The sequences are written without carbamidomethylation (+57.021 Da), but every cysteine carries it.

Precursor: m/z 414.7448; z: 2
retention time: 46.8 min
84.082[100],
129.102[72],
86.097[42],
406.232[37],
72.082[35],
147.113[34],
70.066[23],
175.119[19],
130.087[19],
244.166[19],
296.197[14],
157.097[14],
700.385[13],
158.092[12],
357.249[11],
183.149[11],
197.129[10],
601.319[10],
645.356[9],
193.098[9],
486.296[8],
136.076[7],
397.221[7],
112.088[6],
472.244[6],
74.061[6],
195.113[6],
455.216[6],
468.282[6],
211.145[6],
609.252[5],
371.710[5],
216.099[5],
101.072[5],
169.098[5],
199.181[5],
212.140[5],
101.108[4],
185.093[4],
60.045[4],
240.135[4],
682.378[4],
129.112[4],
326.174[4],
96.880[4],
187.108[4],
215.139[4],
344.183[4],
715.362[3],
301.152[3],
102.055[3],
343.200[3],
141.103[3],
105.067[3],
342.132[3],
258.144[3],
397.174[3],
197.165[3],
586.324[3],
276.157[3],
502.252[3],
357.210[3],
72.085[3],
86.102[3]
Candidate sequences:
1. KVDEPIK - 99%
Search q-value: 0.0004; Neutral mass: 827.475 Da
Ion assignments:
* 70.066 = imm. P
* 72.082 = imm. V
* 84.082 = imm. K-NH3
* 86.097 = imm. L/I
* 101.108 = a(1)+
* 102.055 = imm. E
* 129.102 = y(1)-H2O+
* 130.087 = y(1)-NH3+
* 147.113 = y(1)+
* 211.145 = b(2)-NH3+
* 326.174 = b(3)-NH3+
* 342.132 = DEP internal
* 343.200 = b(3)+
* 357.249 = y(3)+
* 406.232 = prec-NH3++
* 455.216 = b(4)-NH3+
* 468.282 = y(4)-H2O+
* 472.244 = b(4)+
* 486.296 = y(4)+
* 601.319 = y(5)+
* 682.378 = b(6)+
* 700.385 = y(6)+

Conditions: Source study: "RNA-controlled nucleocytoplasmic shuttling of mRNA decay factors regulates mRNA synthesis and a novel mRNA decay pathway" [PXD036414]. The sample was taken from Saccharomyces cerevisiae. Sample details: treatment: anti-FLAG pull-down (bait Xrn1-FLAG); extract: SDS-PAGE in-gel tryptic digest. Digestion: trypsin. Which instrument and fragmentation? Q Exactive and HCD.